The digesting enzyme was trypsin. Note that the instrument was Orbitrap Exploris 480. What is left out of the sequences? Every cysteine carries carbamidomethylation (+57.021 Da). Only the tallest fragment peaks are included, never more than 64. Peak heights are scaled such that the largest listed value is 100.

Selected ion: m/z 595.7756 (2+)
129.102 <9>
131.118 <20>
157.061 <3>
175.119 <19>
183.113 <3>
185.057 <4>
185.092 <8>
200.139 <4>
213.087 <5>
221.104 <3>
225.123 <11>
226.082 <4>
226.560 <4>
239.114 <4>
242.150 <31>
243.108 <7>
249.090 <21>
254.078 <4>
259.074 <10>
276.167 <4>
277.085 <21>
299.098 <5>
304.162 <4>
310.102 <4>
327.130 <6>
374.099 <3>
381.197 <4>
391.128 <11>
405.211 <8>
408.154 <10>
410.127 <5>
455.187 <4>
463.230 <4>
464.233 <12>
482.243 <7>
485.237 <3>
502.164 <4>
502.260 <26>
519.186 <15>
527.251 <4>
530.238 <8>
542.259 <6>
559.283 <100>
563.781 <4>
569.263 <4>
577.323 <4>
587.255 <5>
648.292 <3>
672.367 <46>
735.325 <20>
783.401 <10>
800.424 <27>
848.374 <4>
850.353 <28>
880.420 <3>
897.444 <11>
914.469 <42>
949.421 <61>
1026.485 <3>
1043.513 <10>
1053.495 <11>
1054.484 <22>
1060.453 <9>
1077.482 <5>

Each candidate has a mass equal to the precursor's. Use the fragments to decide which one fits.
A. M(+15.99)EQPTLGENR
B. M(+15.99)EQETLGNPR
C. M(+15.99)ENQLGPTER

It's C: M(+15.99)ENQLGPTER. Matched b and y ions: 4 for A, 4 for B and 12 for C.

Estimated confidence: 0.99
Fragment ions: 175.12: y1 | 304.16: y2 | 405.21: y3 | 502.26: y4 | 559.28: y5 | 672.37: y6 | 800.42: y7 | 914.47: y8 | 1043.51: y9 | 277.09: b2 | 391.13: b3 | 519.19: b4 | 485.24: y4-NH3 | 542.26: y5-NH3 | 783.40: y7-NH3 | 897.44: y8-NH3 | 1026.49: y9-NH3 | 213.09: b2-CH4SO | 259.07: b2-H2O | 327.13: b3-CH4SO | 374.10: b3-NH3 | 455.19: b4-CH4SO | 502.16: b4-NH3 | 249.09: a2 | 563.78: prec-CH4SO++ | 242.15: internal QL | 243.11: internal NQ